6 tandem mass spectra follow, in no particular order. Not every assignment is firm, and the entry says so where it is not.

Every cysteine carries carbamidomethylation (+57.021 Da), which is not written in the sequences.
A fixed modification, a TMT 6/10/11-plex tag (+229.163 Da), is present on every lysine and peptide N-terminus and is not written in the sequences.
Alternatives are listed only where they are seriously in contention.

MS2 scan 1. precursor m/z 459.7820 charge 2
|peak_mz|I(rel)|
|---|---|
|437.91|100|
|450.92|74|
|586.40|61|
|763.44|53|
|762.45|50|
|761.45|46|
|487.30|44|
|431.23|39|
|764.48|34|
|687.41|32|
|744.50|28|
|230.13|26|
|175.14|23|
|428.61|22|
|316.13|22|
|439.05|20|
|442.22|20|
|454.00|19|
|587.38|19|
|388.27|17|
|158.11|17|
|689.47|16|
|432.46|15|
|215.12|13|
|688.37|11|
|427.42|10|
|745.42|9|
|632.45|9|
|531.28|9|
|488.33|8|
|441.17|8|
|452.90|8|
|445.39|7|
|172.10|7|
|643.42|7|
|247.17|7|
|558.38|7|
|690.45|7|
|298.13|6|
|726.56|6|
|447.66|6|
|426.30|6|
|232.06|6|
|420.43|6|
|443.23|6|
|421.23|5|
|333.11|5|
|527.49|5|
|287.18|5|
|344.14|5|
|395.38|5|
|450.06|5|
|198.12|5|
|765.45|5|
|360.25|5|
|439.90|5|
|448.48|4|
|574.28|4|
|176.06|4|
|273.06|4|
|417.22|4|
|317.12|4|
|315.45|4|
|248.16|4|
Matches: unidentified

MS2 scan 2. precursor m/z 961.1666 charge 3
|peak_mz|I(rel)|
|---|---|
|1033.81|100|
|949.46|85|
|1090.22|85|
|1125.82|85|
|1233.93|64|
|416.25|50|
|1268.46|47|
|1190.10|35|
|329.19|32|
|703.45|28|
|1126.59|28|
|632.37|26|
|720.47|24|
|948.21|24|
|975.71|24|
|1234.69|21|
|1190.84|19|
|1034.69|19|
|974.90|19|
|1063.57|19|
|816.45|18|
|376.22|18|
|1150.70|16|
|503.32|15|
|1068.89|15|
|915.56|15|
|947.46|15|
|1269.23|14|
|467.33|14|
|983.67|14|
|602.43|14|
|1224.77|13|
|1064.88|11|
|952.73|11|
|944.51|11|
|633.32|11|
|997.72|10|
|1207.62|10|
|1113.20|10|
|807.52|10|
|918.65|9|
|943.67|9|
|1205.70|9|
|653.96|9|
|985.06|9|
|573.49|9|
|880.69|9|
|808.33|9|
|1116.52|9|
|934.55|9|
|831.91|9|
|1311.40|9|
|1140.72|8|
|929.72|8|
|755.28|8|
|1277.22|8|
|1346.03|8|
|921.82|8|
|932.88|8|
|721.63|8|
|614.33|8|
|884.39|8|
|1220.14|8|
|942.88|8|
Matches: unidentified

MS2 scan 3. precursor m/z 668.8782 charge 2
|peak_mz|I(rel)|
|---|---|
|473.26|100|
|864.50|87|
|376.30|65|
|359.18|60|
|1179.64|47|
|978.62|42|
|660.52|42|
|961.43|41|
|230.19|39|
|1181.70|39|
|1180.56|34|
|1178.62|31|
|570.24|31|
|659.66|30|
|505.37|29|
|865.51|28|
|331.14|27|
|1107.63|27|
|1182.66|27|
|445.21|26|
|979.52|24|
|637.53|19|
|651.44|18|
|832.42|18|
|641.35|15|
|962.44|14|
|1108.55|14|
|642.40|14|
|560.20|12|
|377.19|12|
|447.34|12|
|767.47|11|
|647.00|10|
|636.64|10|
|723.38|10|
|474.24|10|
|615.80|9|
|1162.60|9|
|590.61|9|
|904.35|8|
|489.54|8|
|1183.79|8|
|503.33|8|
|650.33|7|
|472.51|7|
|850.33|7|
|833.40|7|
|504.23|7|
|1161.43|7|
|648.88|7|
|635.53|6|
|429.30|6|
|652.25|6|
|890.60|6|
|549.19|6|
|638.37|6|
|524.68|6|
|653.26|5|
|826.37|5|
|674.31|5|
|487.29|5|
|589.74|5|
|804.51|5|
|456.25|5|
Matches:
1. ENPVYEK [0.70]
Peak identities: 331.14 = a1, 359.18 = b1, 376.30 = y1, 377.19 = y1 M+1, 445.21 = a2, 456.25 = b2-NH3, 473.26 = b2, 474.24 = b2 M+1, 487.29 = y2-H2O, 505.37 = y2, 570.24 = b3, 641.35 = a4, 650.33 = y3-H2O, 651.44 = b4-H2O or y3-NH3, 767.47 = y4, 804.51 = a5, 832.42 = b5, 833.40 = b5 M+1, 864.50 = y5, 865.51 = y5 M+1, 961.43 = b6, 962.44 = b6 M+1, 978.62 = y6, 979.52 = y6 M+1

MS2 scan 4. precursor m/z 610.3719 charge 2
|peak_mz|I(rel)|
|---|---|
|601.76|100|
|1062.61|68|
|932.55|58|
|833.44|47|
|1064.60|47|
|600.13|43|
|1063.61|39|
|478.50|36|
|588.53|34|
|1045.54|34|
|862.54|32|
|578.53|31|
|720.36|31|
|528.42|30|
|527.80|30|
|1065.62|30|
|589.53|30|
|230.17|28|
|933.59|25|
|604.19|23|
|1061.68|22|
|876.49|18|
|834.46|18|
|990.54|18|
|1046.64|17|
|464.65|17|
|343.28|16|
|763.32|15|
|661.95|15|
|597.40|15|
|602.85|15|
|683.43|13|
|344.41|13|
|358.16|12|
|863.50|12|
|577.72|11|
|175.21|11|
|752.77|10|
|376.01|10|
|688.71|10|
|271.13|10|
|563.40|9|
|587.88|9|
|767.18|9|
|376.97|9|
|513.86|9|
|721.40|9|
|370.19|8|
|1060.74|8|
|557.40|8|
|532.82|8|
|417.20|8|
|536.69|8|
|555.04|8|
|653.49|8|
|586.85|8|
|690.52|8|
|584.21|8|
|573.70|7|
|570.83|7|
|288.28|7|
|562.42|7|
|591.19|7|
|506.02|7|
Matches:
1. QNTFLVLR [0.75]
Peak identities: 175.21 = y1, 271.13 = y2-NH3, 288.28 = y2, 358.16 = b1, 370.19 = y3-NH3, 601.76 = precursor-H2O++, 720.36 = b4, 721.40 = b4 M+1, 833.44 = b5, 834.46 = b5 M+1, 862.54 = y7, 863.50 = y7 M+1, 932.55 = b6, 933.59 = b6 M+1, 1045.54 = b7, 1046.64 = b7 M+1

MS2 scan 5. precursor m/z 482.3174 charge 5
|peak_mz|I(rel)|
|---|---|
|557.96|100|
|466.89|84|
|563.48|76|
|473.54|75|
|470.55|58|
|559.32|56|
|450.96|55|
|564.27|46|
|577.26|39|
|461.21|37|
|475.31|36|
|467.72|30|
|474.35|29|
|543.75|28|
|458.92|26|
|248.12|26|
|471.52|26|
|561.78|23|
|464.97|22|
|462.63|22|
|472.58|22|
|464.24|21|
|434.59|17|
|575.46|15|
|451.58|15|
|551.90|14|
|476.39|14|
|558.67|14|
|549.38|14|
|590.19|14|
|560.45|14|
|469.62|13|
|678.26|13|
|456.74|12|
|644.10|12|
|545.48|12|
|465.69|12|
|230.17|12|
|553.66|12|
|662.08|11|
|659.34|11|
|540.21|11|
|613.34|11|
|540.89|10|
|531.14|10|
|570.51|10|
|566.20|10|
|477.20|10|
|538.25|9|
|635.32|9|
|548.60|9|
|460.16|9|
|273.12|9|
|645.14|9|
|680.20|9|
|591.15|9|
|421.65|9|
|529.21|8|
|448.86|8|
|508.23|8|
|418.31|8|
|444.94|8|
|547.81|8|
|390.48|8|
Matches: none found

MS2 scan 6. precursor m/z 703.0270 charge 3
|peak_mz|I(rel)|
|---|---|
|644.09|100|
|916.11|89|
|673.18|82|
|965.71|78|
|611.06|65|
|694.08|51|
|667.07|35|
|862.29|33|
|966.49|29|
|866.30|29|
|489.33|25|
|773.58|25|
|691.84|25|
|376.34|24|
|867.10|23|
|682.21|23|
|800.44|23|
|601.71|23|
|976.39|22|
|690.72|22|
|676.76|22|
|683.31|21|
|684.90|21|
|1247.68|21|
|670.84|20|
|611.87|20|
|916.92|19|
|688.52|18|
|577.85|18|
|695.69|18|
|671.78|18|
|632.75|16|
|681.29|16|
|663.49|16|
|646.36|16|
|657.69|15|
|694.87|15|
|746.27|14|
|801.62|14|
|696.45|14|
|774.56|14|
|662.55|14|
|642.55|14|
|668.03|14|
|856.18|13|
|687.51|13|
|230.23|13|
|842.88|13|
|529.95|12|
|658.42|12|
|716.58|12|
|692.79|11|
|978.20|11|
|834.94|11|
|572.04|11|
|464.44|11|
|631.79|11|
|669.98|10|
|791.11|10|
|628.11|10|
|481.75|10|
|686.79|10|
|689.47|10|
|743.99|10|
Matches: no peptide assigned

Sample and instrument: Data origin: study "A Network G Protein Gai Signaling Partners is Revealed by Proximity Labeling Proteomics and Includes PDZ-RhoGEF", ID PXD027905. This one is from Homo sapiens. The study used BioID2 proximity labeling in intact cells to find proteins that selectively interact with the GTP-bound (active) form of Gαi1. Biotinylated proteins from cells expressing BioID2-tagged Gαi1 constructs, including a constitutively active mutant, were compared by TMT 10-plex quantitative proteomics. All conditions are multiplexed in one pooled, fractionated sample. Peptides were generated by digestion with trypsin. Spectra were recorded on Orbitrap Fusion using CID fragmentation. Fragments were measured at unit resolution, so match them within 0.5 m/z.